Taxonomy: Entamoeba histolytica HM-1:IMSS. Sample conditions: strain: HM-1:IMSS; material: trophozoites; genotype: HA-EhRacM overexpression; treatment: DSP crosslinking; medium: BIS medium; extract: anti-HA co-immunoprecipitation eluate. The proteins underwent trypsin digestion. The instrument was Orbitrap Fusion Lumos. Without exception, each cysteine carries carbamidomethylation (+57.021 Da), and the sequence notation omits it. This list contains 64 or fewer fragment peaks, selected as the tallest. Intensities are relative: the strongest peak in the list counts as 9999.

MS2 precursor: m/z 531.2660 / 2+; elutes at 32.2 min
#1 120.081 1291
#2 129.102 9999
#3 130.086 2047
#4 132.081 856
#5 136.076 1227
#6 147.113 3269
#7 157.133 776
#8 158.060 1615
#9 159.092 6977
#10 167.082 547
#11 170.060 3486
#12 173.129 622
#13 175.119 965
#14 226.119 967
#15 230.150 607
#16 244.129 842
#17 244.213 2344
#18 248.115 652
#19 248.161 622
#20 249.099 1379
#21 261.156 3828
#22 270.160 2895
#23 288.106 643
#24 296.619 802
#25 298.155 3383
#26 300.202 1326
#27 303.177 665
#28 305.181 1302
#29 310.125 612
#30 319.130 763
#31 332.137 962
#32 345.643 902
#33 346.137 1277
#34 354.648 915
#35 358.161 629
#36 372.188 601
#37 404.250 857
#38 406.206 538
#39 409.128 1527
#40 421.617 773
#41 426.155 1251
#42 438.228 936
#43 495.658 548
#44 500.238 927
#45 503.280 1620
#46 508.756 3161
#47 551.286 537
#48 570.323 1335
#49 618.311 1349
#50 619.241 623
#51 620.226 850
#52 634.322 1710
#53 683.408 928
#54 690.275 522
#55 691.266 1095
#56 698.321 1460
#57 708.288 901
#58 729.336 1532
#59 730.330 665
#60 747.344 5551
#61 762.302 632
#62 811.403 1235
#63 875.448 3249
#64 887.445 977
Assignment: WKEDLENK - confident
Molecular formula: C47H72N12O16
Monoisotopic mass: 1060.5189 Da
Error: -1.4 ppm
Taxon: Entamoeba histolytica
Precursor neutral mass: 1060.517 Da
Order not shown by the fragments: L5-E6
Marked peaks:
129.102  y1-H2O+
130.086  y1-NH3+
147.113  y1+
159.092  Imm-W
244.129  y2-NH3+
261.156  y2+
298.155  b2-NH3+
358.161  int(EDL)
372.188  y3-H2O+
438.228  y7++
503.280  y4+
618.311  y5+
729.336  y6-H2O+
730.330  y6-NH3+
747.344  y6+
875.448  y7+
Further peaks fit a co-eluting peptide: QHCPNAALM[+15.9949]M[+15.9949]VGTK (3+), giving y2+ 248.161, y3+ 305.181, y4+ 404.250, b3+ 426.155, y5+ 551.286, y6+ 698.321, b6+ 708.288, y7+ 811.403